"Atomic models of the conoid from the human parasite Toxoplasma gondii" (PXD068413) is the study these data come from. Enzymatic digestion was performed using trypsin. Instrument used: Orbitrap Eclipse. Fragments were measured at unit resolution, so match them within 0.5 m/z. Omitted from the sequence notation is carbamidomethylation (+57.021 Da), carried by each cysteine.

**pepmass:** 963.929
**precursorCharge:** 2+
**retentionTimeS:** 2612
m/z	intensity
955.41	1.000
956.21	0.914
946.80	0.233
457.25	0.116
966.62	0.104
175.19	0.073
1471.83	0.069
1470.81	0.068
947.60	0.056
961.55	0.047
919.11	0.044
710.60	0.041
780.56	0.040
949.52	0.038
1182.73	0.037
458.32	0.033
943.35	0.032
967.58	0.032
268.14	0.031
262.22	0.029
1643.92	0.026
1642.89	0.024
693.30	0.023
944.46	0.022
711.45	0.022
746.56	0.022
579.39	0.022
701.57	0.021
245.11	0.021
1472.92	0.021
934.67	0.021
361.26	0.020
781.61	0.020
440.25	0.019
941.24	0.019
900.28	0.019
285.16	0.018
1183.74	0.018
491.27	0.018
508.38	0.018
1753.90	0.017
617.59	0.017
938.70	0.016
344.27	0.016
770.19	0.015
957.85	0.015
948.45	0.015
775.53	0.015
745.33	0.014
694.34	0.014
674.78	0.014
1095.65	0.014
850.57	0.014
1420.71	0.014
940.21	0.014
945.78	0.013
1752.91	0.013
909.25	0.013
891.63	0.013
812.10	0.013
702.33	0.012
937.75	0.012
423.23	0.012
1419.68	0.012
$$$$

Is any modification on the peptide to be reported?
No.

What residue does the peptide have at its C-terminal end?
It is arginine (R).

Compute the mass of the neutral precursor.
First m/z − 1.00728, then × 2: 1925.843 Da.

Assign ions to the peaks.
y1 +R 175.19, y2 +S 262.22, y4 +FV 508.38, y5 +A 579.39, y7 +SN 780.56, y8 +W 966.62, y10 +SE 1182.73, y12 +CQ 1470.81, y14 +GD 1642.89, b4 457.25, b8 961.55, b12 1419.68, b12(2+) 710.60, b15 +FVS 1752.91, y8-NH3 949.52, b2-NH3 268.14, precursor-H2O(2+) 955.41, b4 isotope 458.32, y7 isotope 781.61, y8 isotope 967.58, y10 isotope 1183.74, y12 isotope 1471.83, y14 isotope 1643.92, b15 isotope 1753.90

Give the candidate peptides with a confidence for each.
QRGDCQSEWSNAFVSR
P(correct): 0.99

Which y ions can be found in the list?
y1, y2, y4, y5, y7, y8, y10, y12 and y14.

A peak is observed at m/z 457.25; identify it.
m/z 457.25 is due to b4, that is, the first 4 residues (QRGD), charge 1+.

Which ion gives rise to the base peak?
The m/z 955.41 peak is precursor-H2O(2+), meaning the whole peptide after loss of water.